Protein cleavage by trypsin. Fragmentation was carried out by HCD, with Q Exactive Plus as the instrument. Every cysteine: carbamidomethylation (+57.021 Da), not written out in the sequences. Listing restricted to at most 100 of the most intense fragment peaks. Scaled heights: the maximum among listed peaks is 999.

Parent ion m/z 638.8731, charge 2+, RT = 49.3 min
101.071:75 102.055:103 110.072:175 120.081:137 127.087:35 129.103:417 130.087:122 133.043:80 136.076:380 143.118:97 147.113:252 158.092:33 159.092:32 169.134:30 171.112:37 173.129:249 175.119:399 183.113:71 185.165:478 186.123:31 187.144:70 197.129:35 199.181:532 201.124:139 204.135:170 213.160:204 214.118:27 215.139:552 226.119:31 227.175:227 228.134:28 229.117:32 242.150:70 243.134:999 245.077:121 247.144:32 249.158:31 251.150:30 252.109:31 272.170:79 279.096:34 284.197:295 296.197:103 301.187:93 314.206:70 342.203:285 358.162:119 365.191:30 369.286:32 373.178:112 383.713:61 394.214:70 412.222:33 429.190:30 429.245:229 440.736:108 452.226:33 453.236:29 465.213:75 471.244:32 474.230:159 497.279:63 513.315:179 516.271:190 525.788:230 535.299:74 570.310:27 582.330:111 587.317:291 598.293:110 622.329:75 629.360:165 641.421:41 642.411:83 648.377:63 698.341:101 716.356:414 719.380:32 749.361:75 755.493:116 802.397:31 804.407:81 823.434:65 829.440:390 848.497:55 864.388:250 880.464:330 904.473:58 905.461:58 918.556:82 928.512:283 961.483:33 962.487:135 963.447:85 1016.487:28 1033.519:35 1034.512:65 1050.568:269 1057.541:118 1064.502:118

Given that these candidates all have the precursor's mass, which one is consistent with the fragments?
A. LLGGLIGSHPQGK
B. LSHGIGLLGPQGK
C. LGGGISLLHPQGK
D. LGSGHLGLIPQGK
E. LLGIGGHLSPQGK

Answer: E

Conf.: 0.99
Annotated peaks: 101.071: Imm-Q; 110.072: Imm-H; 129.103: y1-H2O; 130.087: y1-NH3; 147.113: y1; 186.123: y2-H2O; 199.181: a2; 204.135: y2; 227.175: b2; 228.134: internal GIG; 252.109: internal GGH; 284.197: b3; 365.191: internal IGGH; 383.713: y7^2; 412.222: y8^2; 429.245: y4; 440.736: y9^2; 497.279: y10^2; 516.271: y5; 525.788: y11^2; 582.330: y12^2; 629.360: y6; 648.377: b7; 823.434: y8; 848.497: b9; 880.464: y9; 1050.568: y11
Probably co-isolated: VITVDGNICTGK (2+), giving 213.160: b2; 314.206: b3; 465.213: y4; 749.361: y7; 864.388: y8; 1064.502: y10